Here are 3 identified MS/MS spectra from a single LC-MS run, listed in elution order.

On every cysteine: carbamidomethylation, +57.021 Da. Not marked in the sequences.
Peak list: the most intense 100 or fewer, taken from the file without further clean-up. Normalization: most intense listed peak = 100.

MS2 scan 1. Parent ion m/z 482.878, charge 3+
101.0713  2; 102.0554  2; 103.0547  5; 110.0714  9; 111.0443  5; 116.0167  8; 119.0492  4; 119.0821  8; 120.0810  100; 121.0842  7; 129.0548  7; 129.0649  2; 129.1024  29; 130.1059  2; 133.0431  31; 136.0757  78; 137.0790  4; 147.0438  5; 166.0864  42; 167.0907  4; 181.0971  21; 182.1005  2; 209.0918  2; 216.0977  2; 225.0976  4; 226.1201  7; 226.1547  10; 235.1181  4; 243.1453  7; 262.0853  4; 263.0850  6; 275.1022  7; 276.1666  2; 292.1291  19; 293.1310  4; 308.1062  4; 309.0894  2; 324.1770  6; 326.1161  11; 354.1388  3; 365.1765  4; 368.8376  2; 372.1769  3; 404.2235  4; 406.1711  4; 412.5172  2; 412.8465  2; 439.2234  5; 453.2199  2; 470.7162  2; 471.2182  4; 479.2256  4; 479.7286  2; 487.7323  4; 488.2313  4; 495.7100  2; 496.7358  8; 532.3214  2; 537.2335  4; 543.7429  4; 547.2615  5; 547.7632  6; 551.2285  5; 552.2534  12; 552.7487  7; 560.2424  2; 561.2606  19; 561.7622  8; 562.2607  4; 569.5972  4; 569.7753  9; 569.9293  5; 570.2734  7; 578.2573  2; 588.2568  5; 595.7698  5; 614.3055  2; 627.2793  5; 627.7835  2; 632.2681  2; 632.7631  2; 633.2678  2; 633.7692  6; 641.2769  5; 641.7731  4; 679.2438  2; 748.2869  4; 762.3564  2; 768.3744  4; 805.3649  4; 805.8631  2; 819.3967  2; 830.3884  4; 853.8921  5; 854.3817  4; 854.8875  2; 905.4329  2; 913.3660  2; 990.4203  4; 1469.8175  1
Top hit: YQNKPHHSECF (confident)
Mods: only the fixed ones
Protein: LIM zinc-binding domain-containing protein (NEMVEDRAFT_v1g127058, A7SQ31)
Precursor neutral mass: 1445.612 Da
Peptide ends: one end was not made by the enzyme
Peak assignments: y1 at 166.0864; y2 at 326.1161; y5 at 679.2438; y7 at 913.3660; y9²⁺ at 578.2573; b2 at 292.1291; b3 at 406.1711; b6 at 768.3744; b7 at 905.4329; b7²⁺ at 453.2199; b8²⁺ at 496.7358; b9²⁺ at 561.2606; b10²⁺ at 641.2769; y2-H2O at 308.1062; y10-NH3²⁺ at 633.7692; b2-NH3 at 275.1022; b5-NH3 at 614.3055; b8-H2O²⁺ at 487.7323; b8-NH3²⁺ at 488.2313; b9-H2O²⁺ at 552.2534; b10-H2O²⁺ at 632.2681; internal-HS at 225.0976; internal-KP at 226.1547; internal-PH at 235.1181; internal-NK at 243.1453; internal-HSE at 354.1388; internal-PHH at 372.1769; immonium Q at 101.0713; immonium E at 102.0554; immonium H at 110.0714; immonium F at 120.0810; immonium C(cam) at 133.0431; immonium Y at 136.0757; immonium F iso1 at 121.0842; immonium Y iso1 at 137.0790; y1 iso1 at 167.0907; b2 iso1 at 293.1310; b9²⁺ iso1 at 561.7622; b9²⁺ iso2 at 562.2607; b10²⁺ iso1 at 641.7731

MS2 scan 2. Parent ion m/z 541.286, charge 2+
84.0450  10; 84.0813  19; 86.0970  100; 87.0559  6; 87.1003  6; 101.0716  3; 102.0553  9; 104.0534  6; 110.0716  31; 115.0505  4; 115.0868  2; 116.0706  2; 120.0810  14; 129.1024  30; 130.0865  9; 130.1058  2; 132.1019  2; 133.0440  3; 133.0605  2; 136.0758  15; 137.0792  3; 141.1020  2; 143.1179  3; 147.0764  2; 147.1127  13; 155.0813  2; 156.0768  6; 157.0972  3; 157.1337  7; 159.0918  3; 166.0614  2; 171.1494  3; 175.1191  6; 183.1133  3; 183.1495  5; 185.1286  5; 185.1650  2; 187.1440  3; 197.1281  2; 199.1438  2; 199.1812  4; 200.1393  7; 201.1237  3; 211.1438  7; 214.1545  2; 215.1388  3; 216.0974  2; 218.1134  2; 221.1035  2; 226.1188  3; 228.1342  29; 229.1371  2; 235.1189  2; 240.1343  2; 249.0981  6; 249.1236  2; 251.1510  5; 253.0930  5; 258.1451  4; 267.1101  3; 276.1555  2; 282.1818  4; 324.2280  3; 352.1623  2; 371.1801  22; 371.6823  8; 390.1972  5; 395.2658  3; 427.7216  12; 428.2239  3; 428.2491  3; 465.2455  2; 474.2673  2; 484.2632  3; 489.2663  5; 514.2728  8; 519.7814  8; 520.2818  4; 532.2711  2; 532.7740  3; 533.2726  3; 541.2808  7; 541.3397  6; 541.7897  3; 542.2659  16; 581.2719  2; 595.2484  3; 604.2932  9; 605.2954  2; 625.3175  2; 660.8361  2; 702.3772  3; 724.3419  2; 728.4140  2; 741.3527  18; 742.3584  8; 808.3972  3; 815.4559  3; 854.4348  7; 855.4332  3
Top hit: (carb)-AIIHDVNEK (fairly confident)
Mods: carbamylation on the N-terminus
Protein: UspA domain-containing protein (NEMVEDRAFT_v1g197410, A7RI05)
Precursor neutral mass: 1080.557 Da
Peak assignments: y1 at 147.1127; y2 at 276.1555; y3 at 390.1972; y4 at 489.2663; y5 at 604.2932; y6 at 741.3527; y6²⁺ at 371.1801; y7 at 854.4348; y7²⁺ at 427.7216; y8²⁺ at 484.2632; b1 at 115.0505; b2 at 228.1342; y1-H2O at 129.1024; y1-NH3 at 130.0865; y2-H2O at 258.1451; a1 at 87.0559; a2 at 200.1393; precursor-NH3²⁺ at 532.7740; internal-IH at 251.1510; internal-HD at 253.0930; internal-HDV at 352.1623; internal-IHDV at 465.2455; immonium E-H2O at 84.0450; immonium K-NH3 at 84.0813; immonium L/I at 86.0970; immonium E at 102.0553; immonium H at 110.0716; immonium L/I iso1 at 87.1003; y1-H2O iso1 at 130.1058; b2 iso1 at 229.1371; y6²⁺ iso1 at 371.6823; y7²⁺ iso1 at 428.2239; precursor-NH3²⁺ iso1 at 533.2726; y5 iso1 at 605.2954; y6 iso1 at 742.3584; y7 iso1 at 855.4332

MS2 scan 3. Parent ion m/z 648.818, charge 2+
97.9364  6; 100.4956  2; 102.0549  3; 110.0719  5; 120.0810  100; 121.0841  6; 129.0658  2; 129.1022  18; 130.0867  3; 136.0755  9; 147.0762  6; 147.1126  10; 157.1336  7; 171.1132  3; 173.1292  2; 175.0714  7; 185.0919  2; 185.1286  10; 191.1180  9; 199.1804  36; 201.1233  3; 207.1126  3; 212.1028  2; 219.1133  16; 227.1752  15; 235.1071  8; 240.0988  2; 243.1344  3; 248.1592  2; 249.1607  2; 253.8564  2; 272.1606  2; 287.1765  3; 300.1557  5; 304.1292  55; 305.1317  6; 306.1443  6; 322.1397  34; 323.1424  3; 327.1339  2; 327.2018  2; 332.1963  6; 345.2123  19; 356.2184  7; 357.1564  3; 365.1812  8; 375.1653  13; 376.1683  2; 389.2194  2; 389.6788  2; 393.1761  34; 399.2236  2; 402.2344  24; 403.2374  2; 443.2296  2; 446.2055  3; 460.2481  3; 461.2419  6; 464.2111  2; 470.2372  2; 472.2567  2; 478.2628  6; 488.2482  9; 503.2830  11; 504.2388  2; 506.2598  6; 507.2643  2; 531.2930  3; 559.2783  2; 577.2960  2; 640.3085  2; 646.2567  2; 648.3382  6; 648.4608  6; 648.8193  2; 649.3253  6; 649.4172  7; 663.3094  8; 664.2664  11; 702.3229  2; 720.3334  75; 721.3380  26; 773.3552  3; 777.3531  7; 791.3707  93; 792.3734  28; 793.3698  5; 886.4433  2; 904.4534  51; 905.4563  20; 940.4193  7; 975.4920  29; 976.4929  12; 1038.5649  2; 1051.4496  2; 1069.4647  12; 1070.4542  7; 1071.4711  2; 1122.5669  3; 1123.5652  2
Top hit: IIEYICNNEK isolated at M+1 (fairly confident)
Mods: only the fixed ones
Precursor neutral mass: 1295.621 Da (M+1 peak)
Peak assignments: y1 at 147.1126; y4 at 504.2388; y5 at 664.2664; y6 at 777.3531; y7 at 940.4193; y8 at 1069.4647; b2 at 227.1752; b3 at 356.2184; y1-H2O at 129.1022; y1-NH3 at 130.0867; y5-H2O at 646.2567; y8-H2O at 1051.4496; a2 at 199.1804; immonium E at 102.0549; immonium Y at 136.0755

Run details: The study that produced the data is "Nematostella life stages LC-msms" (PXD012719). Species sampled: Nematostella vectensis. Cleavage enzyme: trypsin. The instrument in this experiment was Q Exactive; ions were fragmented by HCD.